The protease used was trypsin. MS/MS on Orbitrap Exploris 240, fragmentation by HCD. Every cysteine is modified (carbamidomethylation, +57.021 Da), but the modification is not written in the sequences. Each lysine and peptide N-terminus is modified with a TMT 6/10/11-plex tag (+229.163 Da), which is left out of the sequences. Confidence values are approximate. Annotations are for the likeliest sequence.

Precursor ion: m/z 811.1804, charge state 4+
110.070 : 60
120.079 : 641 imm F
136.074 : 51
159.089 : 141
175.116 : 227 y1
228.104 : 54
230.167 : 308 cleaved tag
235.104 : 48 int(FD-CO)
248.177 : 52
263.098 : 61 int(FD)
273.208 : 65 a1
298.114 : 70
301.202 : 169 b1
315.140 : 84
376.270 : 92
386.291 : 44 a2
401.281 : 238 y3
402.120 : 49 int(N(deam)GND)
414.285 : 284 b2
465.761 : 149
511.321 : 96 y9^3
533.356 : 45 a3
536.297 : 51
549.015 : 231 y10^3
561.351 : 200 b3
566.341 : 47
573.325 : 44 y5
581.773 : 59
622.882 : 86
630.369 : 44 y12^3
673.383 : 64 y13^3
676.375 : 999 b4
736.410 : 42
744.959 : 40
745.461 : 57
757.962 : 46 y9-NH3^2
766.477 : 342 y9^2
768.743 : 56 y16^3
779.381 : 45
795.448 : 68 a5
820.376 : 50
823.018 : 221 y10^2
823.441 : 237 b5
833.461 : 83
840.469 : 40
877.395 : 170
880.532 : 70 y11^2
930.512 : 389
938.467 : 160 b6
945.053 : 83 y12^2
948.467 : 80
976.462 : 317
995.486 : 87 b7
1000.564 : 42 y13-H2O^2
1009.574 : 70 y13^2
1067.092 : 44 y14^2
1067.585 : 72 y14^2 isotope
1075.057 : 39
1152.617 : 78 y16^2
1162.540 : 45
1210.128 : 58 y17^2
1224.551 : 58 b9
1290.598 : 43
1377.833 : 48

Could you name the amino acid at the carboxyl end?
The residue is arginine (R).

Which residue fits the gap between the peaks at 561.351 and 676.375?
Subtraction gives 115.024, which matches the residue mass of aspartate (D) (115.027).

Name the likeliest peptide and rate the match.
ALFDFN(deam)GNDEEDLPFKKGDILR
Chance of being right: 0.99

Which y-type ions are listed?
y1, y3, y5, y9, y10, y11, y12, y13, y14, y16 and y17.

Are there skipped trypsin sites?
After K16 and K17; 2 in total.

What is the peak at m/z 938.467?
Ion: b6. m/z: 938.467. Corresponds to the first 6 residues (ALFDFN), charge 1+.

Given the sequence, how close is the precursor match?
By calculation the m/z is 811.1892, which means an error of -10.8 ppm.